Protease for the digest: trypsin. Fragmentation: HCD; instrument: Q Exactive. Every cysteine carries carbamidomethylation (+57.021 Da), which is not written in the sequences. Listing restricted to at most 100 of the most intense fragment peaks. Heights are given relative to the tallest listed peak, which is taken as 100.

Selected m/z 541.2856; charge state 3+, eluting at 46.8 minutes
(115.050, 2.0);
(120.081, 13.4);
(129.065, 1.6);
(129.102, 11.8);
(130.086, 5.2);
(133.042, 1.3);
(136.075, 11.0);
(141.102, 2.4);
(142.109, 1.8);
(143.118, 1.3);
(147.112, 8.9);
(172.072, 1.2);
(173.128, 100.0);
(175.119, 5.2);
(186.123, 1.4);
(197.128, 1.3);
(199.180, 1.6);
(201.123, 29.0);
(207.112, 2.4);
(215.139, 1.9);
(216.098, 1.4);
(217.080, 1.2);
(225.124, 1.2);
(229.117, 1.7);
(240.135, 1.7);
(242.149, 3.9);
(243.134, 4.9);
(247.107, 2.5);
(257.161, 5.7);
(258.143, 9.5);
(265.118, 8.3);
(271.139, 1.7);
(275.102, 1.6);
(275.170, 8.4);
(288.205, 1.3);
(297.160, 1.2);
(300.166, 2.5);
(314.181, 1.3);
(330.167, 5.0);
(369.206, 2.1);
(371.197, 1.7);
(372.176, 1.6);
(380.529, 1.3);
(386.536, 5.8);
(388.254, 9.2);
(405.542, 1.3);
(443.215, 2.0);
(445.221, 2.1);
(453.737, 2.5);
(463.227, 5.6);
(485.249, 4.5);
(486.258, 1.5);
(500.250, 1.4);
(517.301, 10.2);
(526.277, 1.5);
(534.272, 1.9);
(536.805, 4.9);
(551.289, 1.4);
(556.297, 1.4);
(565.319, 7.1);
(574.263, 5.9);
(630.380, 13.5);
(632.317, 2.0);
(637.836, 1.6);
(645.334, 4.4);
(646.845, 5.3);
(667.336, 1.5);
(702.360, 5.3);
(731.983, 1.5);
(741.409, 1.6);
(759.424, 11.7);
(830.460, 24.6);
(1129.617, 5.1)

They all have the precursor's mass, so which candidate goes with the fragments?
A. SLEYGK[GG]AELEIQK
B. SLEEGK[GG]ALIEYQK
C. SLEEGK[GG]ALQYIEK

Which one? A, SLEYGK[GG]AELEIQK.

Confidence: 99%
Fragment matches: y1-H2O+ = 129.102, y1-NH3+ = 130.086, Imm-Y = 136.075, y1+ = 147.112, a2+ = 173.128, b2+ = 201.123, int. LE-CO = 215.139, int. LE-H2O = 225.124, int. IQ = 242.149, int. LE = 243.134, y2-H2O+ = 257.161, y2-NH3+ = 258.143, y2+ = 275.170, int. GK[GG] = 300.166, int. K[GG]A = 314.181, b3+ = 330.167, int. ELE = 372.176, y3+ = 388.254, int. AELE = 443.215, int. YGK[GG] = 463.227, y4+ = 517.301, y8++ = 536.805, y9++ = 565.319, y5+ = 630.380, y10-H2O++ = 637.836, y10++ = 646.845, y11-H2O++ = 702.360, y6-H2O+ = 741.409, y6+ = 759.424, y7+ = 830.460, y9+ = 1129.617